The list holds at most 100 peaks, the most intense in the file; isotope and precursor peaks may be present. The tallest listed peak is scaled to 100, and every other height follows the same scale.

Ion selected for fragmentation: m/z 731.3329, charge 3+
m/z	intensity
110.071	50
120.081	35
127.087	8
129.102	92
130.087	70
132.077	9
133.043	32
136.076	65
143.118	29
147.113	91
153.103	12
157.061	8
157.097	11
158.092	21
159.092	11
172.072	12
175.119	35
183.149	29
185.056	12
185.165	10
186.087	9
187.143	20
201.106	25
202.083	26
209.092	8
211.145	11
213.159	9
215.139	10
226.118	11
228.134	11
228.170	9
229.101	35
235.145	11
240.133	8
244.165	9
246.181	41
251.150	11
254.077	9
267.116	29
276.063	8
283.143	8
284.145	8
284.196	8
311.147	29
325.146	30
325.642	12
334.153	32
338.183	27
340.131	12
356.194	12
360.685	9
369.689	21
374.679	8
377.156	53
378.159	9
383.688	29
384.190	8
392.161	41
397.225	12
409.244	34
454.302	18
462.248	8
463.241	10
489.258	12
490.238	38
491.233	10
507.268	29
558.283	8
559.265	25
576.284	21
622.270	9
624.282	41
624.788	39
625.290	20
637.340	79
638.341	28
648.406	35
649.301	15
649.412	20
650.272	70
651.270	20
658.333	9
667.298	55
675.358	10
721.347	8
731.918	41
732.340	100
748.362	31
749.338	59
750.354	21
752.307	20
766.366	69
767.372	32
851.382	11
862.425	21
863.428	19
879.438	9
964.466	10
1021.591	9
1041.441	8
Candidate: [Carbamidomethyl]-QAHLC[Carbamidomethyl]VLASNC[Carbamidomethyl]DEPMYVK
Estimated confidence: 0.55
Alternative assignments: QAH[Carbamidomethyl]LC[Carbamidomethyl]VLASNC[Carbamidomethyl]DEPMYVK, probability 0.25
These differ only in where the modification sits.
Observed mass: 2190.977 Da
Fragment matches (best match): 147.113 -> y1, 246.181 -> y2, 409.244 -> y3, 637.340 -> y5, 1041.441 -> y8, 186.087 -> b1, 507.268 -> b4, 667.298 -> b5, 334.153 -> b5^2, 766.366 -> b6, 383.688 -> b6^2, 576.284 -> b10^2, 129.102 -> y1-18, 130.087 -> y1-17, 228.170 -> y2-18, 377.156 -> b3-17, 489.258 -> b4-18, 490.238 -> b4-17, 650.272 -> b5-17, 325.146 -> b5-18^2, 325.642 -> b5-17^2, 748.362 -> b6-18, 749.338 -> b6-17, 374.679 -> b6-18^2, 862.425 -> b7-17, 158.092 -> a1, 185.165 -> internal-VL-28, 201.106 -> internal-PM-28, 202.083 -> internal-SN, 213.159 -> internal-VL, 229.101 -> internal-PM, 251.150 -> internal-HL, 276.063 -> internal-C[Carbamidomethyl]D, 284.196 -> internal-VLA, 392.161 -> internal-PMY, 491.233 -> internal-PMYV, 110.071 -> immonium H, 133.043 -> immonium C(cam), 136.076 -> immonium Y, 378.159 -> b3-17+i, 384.190 -> b6^2+i, 638.341 -> y5+i, 651.270 -> b5-17+i, 767.372 -> b6+i, 863.428 -> b7-17+i

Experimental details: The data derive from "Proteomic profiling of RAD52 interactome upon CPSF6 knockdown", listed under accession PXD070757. Sample species: Homo sapiens. Sample details: strain: HEK293T; material: cells; treatment: RAD52-FLAG bait; extract: anti-FLAG immunoprecipitation. Protease used: trypsin. Fragmentation by HCD; spectra measured on Q Exactive.